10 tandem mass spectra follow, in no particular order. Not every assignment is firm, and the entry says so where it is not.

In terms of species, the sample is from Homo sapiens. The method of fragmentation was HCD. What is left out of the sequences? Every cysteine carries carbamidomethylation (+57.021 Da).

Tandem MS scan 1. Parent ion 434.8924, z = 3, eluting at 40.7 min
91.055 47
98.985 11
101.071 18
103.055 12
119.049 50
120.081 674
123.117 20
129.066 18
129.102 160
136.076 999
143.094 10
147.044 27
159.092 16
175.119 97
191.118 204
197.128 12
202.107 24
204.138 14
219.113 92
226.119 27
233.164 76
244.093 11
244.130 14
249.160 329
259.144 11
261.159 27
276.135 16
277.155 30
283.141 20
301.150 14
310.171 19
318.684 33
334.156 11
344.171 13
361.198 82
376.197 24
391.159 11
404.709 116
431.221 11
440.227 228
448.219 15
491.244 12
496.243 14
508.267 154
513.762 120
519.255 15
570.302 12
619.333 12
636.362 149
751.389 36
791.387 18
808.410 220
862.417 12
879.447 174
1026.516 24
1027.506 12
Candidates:
- YIFAGDKFWR (very high)
Calculated mass: 1301.6557 Da
Organism: Homo sapiens
What each peak is:
- internal AG-CO, 101.071
- immonium F, 120.081
- internal AG, 129.066
- immonium Y, 136.076
- immonium W, 159.092
- y1, 175.119
- internal FA-CO, 191.118
- internal FA, 219.113
- internal IF-CO, 233.164
- internal AGD, 244.093
- internal DK, 244.130
- a2, 249.160
- b2-H2O, 259.144
- internal IF, 261.159
- internal FAG, 276.135
- b2, 277.155
- internal GDK, 301.150
- y4-NH3(2+), 310.171
- y4(2+), 318.684
- internal FW, 334.156
- y2-NH3, 344.171
- y2, 361.198
- y5(2+), 376.197
- internal FAGD, 391.159
- y6(2+), 404.709
- y7-H2O(2+), 431.221
- y7(2+), 440.227
- internal GDKF, 448.219
- y3-NH3, 491.244
- y3, 508.267
- y8(2+), 513.762
- y9(2+), 570.302
- y4-NH3, 619.333
- y4, 636.362
- y5, 751.389
- y6-NH3, 791.387
- y6, 808.410
- y7-NH3, 862.417
- y7, 879.447
- y8, 1026.516

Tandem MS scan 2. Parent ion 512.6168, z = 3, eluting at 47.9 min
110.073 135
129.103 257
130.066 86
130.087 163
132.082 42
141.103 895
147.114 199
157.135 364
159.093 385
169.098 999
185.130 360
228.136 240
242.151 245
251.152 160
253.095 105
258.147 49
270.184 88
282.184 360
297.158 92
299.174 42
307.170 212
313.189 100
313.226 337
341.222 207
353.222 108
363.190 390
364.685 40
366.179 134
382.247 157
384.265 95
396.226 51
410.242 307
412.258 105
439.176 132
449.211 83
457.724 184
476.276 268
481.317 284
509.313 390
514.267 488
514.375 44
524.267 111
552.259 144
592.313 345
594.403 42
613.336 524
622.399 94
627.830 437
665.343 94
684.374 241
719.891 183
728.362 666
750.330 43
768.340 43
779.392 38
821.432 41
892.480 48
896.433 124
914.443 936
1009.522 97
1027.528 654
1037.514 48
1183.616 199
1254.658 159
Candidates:
- PALAGVLWDHLSEK (very high)
Calculated mass: 1534.8144 Da
Organism: Homo sapiens
What each peak is:
- immonium H, 110.073
- y1-H2O, 129.103
- y1-NH3, 130.087
- a2, 141.103
- y1, 147.114
- internal AL-CO, 157.135
- immonium W, 159.093
- b2, 169.098
- internal AL, 185.130
- internal AGV, 228.136
- internal LAG, 242.151
- internal HL, 251.152
- internal DH, 253.095
- y2-H2O, 258.147
- internal GVL, 270.184
- b3, 282.184
- y5(2+), 307.170
- internal ALAG, 313.189
- internal LAGV, 341.222
- b4, 353.222
- y3, 363.190
- y6(2+), 364.685
- internal DHL, 366.179
- a5, 382.247
- b5, 410.242
- internal WDH, 439.176
- y7-NH3(2+), 449.211
- y7(2+), 457.724
- y4, 476.276
- a6, 481.317
- b6, 509.313
- y8(2+), 514.267
- internal LWDH, 552.259
- y10(2+), 592.313
- a7, 594.403
- y5, 613.336
- b7, 622.399
- y11(2+), 627.830
- y12(2+), 684.374
- y13(2+), 719.891
- y6, 728.362
- y7-H2O, 896.433
- y7, 914.443
- y8-H2O, 1009.522
- y8, 1027.528
- y10, 1183.616
- y11, 1254.658

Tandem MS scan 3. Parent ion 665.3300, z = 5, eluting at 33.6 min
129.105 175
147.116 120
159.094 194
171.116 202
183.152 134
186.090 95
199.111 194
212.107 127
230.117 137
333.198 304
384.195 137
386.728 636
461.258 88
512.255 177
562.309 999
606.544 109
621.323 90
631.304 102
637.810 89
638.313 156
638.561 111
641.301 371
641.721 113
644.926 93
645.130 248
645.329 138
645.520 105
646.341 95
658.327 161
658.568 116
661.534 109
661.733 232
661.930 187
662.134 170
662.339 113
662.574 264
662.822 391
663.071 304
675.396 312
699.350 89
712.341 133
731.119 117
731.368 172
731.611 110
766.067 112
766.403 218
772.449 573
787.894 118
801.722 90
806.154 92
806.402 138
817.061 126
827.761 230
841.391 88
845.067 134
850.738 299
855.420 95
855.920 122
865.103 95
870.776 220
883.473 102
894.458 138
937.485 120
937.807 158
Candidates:
- SSQPRRN[Deamidated]IVGCRISHGWKEGDEPITQWK (very low)
- SSQPRRNIVGCRISHGWKEGDEPITQWK as its M+1 isotope (very low)
- SSQ[Deamidated]PRRNIVGCRISHGWKEGDEPITQWK (very low)
What each peak is (top candidate):
- y1-H2O, 129.105
- y1, 147.116
- immonium W, 159.094
- y2, 333.198
- y6(2+), 386.728
- y3, 461.258
- y4, 562.309
- y5, 675.396
- y6, 772.449

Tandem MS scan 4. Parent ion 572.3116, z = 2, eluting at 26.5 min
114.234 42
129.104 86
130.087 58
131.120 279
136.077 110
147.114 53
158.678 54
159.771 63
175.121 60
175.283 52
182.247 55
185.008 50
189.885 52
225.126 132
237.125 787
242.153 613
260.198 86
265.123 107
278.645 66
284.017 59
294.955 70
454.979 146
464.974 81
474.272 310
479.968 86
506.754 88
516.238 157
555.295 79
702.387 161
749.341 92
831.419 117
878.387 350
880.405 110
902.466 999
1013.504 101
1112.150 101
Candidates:
- QLAEELEALK (low)
- IQHNIDYLK (very low)
What each peak is (top candidate):
- y1-NH3, 130.087
- y1, 147.114
- b2-NH3, 225.126
- b2, 242.153
- y2, 260.198
- y8, 902.466

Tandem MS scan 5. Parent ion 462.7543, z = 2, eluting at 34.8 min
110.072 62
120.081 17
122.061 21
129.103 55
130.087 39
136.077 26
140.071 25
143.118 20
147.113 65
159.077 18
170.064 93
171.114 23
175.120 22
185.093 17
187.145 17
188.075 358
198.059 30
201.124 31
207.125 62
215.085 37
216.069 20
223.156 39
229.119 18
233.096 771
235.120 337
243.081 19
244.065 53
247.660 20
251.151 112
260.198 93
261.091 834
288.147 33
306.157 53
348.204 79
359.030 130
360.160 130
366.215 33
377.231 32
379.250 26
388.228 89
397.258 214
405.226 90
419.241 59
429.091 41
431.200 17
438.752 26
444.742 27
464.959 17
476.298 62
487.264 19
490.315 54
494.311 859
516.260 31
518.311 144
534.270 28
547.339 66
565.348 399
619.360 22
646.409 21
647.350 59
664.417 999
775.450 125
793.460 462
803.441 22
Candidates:
- MEVAPHLK (very high)
Calculated mass: 923.4899 Da
Organism: Homo sapiens
What each peak is:
- immonium H, 110.072
- y1-H2O, 129.103
- y1-NH3, 130.087
- internal VA-CO, 143.118
- y1, 147.113
- internal VA, 171.114
- internal EV-CO, 201.124
- internal PH-CO, 207.125
- internal HL-CO, 223.156
- internal EV, 229.119
- a2, 233.096
- internal PH, 235.120
- b2-H2O, 243.081
- y4(2+), 247.660
- internal HL, 251.151
- y2, 260.198
- b2, 261.091
- internal APH, 306.157
- internal PHL, 348.204
- b3, 360.160
- y3-H2O, 379.250
- y7-H2O(2+), 388.228
- y3, 397.258
- internal VAPH, 405.226
- internal APHL, 419.241
- b4, 431.200
- y4-H2O, 476.298
- y4, 494.311
- y5, 565.348
- y6, 664.417
- y7-H2O, 775.450
- y7, 793.460

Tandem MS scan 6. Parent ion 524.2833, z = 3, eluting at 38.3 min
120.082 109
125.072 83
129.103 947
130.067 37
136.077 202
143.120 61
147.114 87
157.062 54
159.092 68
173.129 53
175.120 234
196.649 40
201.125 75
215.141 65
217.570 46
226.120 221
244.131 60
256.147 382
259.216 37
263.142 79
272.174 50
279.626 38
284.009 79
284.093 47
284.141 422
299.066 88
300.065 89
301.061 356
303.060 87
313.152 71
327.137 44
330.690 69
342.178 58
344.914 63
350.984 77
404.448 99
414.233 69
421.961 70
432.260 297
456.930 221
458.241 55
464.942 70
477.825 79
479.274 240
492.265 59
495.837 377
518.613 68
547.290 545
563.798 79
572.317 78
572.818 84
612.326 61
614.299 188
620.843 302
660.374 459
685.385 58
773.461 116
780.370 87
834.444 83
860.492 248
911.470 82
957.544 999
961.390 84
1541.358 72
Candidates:
- SDKPWPSLLDKER (very high)
Calculated mass: 1569.8151 Da
Organism: Homo sapiens
What each peak is:
- immonium W, 159.092
- internal SL-CO, 173.129
- y1, 175.120
- internal SL, 201.125
- internal DK, 244.131
- internal PW-CO, 256.147
- internal PW, 284.141
- b3-H2O, 313.152
- y5(2+), 330.690
- y10(3+), 414.233
- y3, 432.260
- y11(3+), 456.930
- y8(2+), 479.274
- parent-NH3(3+), 518.613
- y4, 547.290
- y9-NH3(2+), 563.798
- y9(2+), 572.317
- y9(2+) iso1, 572.818
- y10-NH3(2+), 612.326
- b5, 614.299
- y10(2+), 620.843
- y5, 660.374
- y6, 773.461
- b7-H2O, 780.370
- y7, 860.492
- b8, 911.470
- y8, 957.544

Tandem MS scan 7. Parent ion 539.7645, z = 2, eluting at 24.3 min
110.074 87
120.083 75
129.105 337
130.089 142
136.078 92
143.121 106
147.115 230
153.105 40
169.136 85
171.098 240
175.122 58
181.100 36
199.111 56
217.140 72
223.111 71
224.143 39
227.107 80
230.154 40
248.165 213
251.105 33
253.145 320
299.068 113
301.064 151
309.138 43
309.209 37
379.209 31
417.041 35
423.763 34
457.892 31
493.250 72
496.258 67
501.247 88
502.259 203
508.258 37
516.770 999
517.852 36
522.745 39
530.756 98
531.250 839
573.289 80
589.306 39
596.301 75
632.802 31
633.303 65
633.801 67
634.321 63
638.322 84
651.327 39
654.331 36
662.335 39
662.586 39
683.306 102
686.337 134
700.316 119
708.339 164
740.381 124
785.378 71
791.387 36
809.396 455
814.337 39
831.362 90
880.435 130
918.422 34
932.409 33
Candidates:
- [Acetyl]-RATGSANMTK (high)
Calculated mass: 1077.5237 Da
What each peak is:
- y1-H2O, 129.105
- y1-NH3, 130.089
- y1, 147.115
- y2-H2O, 230.154
- y2, 248.165
- y3, 379.209
- y4, 493.250
- y6-H2O, 633.303
- y6, 651.327
- y7, 708.339
- y8-H2O, 791.387
- y8, 809.396
- y9, 880.435

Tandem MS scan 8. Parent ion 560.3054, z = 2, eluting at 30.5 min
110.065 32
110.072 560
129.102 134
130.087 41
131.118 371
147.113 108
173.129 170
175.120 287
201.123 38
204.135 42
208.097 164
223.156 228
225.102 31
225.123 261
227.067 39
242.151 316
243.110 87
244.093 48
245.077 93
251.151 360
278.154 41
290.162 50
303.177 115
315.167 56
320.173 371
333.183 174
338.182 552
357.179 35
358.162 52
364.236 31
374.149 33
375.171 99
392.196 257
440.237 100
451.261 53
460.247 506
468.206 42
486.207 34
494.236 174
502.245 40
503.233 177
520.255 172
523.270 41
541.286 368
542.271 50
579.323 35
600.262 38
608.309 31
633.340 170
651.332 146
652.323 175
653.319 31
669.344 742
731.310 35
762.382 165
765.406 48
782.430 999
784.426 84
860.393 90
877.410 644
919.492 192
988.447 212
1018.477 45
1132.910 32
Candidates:
- SLHLQTHQR (very high)
Calculated mass: 1118.5945 Da
Organism: Homo sapiens
What each peak is:
- immonium H, 110.072
- a2, 173.129
- y1, 175.120
- b2, 201.123
- internal LH-CO, 223.156
- internal LQ, 242.151
- internal LH, 251.151
- b5(2+), 290.162
- y2, 303.177
- b3-H2O, 320.173
- b3, 338.182
- internal LHL, 364.236
- y3, 440.237
- b4, 451.261
- y7(2+), 460.247
- y4-H2O, 523.270
- y4, 541.286
- b5, 579.323
- y5-H2O, 651.332
- y5-NH3, 652.323
- y5, 669.344
- y6-NH3, 765.406
- y6, 782.430
- y7, 919.492

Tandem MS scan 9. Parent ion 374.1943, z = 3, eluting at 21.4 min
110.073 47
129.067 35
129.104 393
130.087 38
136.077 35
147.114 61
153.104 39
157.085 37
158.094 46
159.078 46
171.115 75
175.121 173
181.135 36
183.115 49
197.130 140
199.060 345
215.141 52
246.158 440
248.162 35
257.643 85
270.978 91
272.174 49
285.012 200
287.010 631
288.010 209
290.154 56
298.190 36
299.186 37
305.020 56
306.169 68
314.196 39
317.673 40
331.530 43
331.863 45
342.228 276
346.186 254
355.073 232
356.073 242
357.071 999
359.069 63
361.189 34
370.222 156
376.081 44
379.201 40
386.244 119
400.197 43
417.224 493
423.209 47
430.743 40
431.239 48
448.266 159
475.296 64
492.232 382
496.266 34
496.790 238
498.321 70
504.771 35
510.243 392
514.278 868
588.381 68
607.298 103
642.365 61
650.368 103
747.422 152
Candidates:
- QPFPHPQNR (moderate)
What each peak is:
- immonium H, 110.073
- y1-NH3, 158.094
- y1, 175.121
- y4(2+), 257.643
- y3-NH3, 400.197
- y3, 417.224
- y4-H2O, 496.266
- y4, 514.278

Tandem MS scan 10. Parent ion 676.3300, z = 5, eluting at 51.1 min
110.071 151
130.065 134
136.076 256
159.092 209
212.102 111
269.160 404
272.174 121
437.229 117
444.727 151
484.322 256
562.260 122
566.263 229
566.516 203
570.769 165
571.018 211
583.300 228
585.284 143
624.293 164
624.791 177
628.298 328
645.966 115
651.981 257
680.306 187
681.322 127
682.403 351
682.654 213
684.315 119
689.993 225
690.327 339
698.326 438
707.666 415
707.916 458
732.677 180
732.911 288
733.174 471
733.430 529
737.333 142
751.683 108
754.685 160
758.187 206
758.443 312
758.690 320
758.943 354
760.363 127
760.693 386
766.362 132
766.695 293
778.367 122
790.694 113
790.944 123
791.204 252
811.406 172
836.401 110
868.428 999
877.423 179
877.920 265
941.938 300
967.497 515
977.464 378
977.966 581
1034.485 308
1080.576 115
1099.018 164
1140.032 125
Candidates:
- LWHQHSVTEEIGHAQEANQ[Deamidated]TLVGIDWQHL (moderate)
- LWHQHSVTEEIGHAQEAN[Deamidated]QTLVGIDWQHL (very low)
- LWHQHSVTEEIGHAQEANQTLVGIDWQHL as its M+1 isotope (very low)
Organism: Homo sapiens
What each peak is (top candidate):
- immonium H, 110.071
- immonium W, 159.092
- y2, 269.160
- a2, 272.174
- b3, 437.229
- b7(2+), 444.727
- y4, 583.300
- b15(3+), 585.284
- b10(2+), 624.293
- b10(2+) iso1, 624.791
- b16(3+), 628.298
- b17(3+), 651.981
- y5-H2O, 680.306
- b18(3+), 689.993
- b18(3+) iso1, 690.327
- y5, 698.326
- b20(3+), 766.695
- y6, 811.406
- y7, 868.428
- b15(2+), 877.423
- b15(2+) iso1, 877.920
- b16(2+), 941.938
- y8, 967.497
- b17(2+), 977.464
- b17(2+) iso1, 977.966
- b18(2+), 1034.485
- y9, 1080.576
- b19(2+), 1099.018